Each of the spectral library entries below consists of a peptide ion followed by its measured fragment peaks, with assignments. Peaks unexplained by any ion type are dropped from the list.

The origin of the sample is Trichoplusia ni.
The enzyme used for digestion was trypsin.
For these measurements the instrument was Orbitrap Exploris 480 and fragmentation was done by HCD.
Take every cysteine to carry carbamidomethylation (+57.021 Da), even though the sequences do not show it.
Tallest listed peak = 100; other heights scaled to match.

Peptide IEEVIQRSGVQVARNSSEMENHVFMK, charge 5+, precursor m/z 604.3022
120.081 15 imm(F)
129.102 54 y1-H2O+
130.086 42 y1-NH3+
147.113 53 y1+
215.139 100 a2+
243.133 67 b2+
278.153 22 y2+
331.178 16 y5++
372.175 17 b3+
388.198 18 y6++
425.220 30 y3+
518.240 15 y8++
524.290 21 y4+
661.346 21 y5+
775.394 26 y6+
812.062 37 y21+++
849.755 51 y22+++
882.773 31 y23+++
904.437 14 y7+
953.950 13 y16++
954.448 17 y16++ 13C
Certainty: 0.99

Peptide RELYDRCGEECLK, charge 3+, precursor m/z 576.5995
129.102 42 y1-H2O+
130.086 41 y1-NH3+
133.043 38 imm(C(cam))
136.075 7 imm(Y)
147.113 51 y1+
260.196 11 y2+
399.235 9 b3+
417.217 5 b6++
420.227 9 y3+
526.238 10 y8++
549.268 7 y4+
562.297 7 b4+
570.926 14 prec-NH3+++
571.256 18 prec-NH3+++ 13C
590.264 38 b9++
646.274 10 b10-NH3++
654.785 100 b10++
677.322 19 b5+
726.287 9 b11-NH3++
734.801 84 b11++
777.345 83 y12-H2O++
786.343 5 y12++
791.342 20 b12++
895.368 6 y7+
Certainty: 0.99

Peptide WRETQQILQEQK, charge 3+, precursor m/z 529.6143
129.102 55 y1-H2O+
130.086 59 y1-NH3+
147.113 62 y1+
159.091 16 imm(W)
242.150 15 internal QI
258.145 16 y2-NH3+
275.172 19 y2+
342.659 14 b5-NH3++
351.172 26 b5++
371.193 12 internal LQE
386.168 7 internal QEQ
386.203 26 y3-H2O+
404.214 22 y3+
415.203 11 b6++
434.746 8 y7-H2O++
514.263 16 y4-H2O+
515.249 27 y4-NH3+
532.273 23 y4+
573.279 29 b4+
645.357 100 y5+
673.345 9 a5+
701.336 66 b5+
758.441 37 y6+
801.405 19 a6+
812.366 12 b6-NH3+
829.397 69 b6+
869.476 11 y7-NH3+
Certainty: 0.99

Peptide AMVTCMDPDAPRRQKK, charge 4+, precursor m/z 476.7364
129.102 8 y1-H2O+
130.086 4 y1-NH3+
133.043 6 imm(C(cam))
147.113 8 y1+
173.129 6 internal VT-CO
175.090 29 a2+
201.124 7 internal VT
203.085 20 b2+
262.085 12 internal TC
302.153 5 b3+
365.884 11 y9+++
403.200 4 b4+
407.106 6 internal CMD
433.771 4 y7-NH3++
442.282 37 y7++
499.798 5 y8++
501.251 3 y12+++
501.585 4 y12+++ 13C
539.317 4 y9-H2O++
539.811 10 y9-NH3++
548.323 100 y9++
563.231 4 b5+
605.836 16 y10++
671.356 22 y11++
751.374 17 y12++
801.894 8 y13++
802.400 12 y13++ 13C
Certainty: 0.99

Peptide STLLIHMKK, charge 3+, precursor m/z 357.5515
129.102 76 y1-H2O+
130.086 37 y1-NH3+
147.113 42 y1+
161.092 81 a2+
171.077 9 b2-H2O+
187.144 90 internal TL-CO
189.087 38 b2+
197.128 24 internal TL-H2O
199.180 100 internal LL-CO
215.139 30 internal TL
223.155 7 internal IH-CO
227.175 49 internal LL
241.112 9 internal HM-CO
251.150 29 internal IH
257.197 9 y2-H2O+
260.142 23 internal MK
269.106 39 internal HM
272.156 25 y4++
275.207 25 y2+
284.161 9 b3-H2O+
328.224 5 internal TLL
328.699 31 y5++
351.548 6 prec-H2O+++
364.233 34 internal LIH
382.190 24 internal IHM
385.241 53 y6++
397.202 22 internal HMK
406.248 42 y3+
441.783 35 y7++
477.318 7 internal LLIH
492.307 5 y8++
492.809 6 y8++ 13C
495.274 12 internal LIHM
510.286 9 internal IHMK
525.298 10 y4-H2O+
543.307 88 y4+
656.392 79 y5+
752.451 5 y6-NH3+
769.475 64 y6+
Certainty: 0.99